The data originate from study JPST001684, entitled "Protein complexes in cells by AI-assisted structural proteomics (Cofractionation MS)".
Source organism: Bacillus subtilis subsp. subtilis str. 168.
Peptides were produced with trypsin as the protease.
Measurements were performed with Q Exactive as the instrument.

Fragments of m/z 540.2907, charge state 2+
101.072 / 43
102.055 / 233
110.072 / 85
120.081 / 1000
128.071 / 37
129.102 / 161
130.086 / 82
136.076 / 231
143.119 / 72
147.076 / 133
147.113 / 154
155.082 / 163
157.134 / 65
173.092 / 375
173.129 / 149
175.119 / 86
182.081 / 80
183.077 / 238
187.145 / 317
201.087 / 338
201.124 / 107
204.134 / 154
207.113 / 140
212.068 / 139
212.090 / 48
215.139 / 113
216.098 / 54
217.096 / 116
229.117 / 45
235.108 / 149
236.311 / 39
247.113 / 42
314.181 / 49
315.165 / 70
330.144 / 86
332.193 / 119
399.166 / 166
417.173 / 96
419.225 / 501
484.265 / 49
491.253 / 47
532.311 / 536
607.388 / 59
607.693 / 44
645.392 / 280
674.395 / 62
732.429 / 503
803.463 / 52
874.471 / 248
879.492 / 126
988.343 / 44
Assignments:
Q immonium: 101.072
a1: 102.055
F immonium: 120.081
y1-H2O: 129.102
y1-NH3: 130.086
y1: 147.113
a2: 173.092
internal-SI-CO: 173.129
b2-H2O: 183.077
b2: 201.087
internal-SI: 201.124
y2: 204.134
internal-FS-CO: 207.113
internal-SQ: 216.098
internal-FS-H2O: 217.096
internal-FS: 235.108
y3-H2O: 314.181
y3-NH3: 315.165
b3-H2O: 330.144
y3: 332.193
b4-H2O: 417.173
y4: 419.225
y5: 532.311
y6: 645.392
y7: 732.429
y8: 879.492
Putative peptide: EAFSIISQGK (very strong, 99%)
PTMs: none; Chemical formula: C48H78N12O16; Monoisotopic mass: 1078.5659 Da; Precursor mass error: +0.9 ppm; Matched intensity: 70%; Backbone bonds with an ion: 8 of 9; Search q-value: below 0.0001; Protein: Chromosome partition protein Smc (smc, P51834); Location: 136-145